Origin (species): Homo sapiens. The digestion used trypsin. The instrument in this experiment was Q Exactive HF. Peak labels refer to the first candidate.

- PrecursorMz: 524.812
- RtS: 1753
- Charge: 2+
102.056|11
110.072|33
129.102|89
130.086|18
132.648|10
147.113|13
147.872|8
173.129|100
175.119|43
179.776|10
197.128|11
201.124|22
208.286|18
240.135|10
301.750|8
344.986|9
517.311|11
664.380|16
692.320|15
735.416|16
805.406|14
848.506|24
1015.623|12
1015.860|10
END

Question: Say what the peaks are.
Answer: 147.113 (y1); 517.311 (y5); 664.380 (y6); 735.416 (y7); 848.506 (y8); 201.124 (b2); 129.102 (y1-H2O); 130.086 (y1-NH3); 173.129 (a2)

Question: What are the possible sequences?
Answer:
1) TVIAFGGQKK, probability 0.99

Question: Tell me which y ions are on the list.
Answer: y1, y5, y6, y7 and y8.

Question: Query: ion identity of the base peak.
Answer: The m/z 173.129 peak is a2, meaning the first 2 residues (TV), charge 1+, minus CO.

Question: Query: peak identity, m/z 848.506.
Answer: What appears at m/z 848.506 is y8, namely the last 8 residues (IAFGGQKK), charge 1+.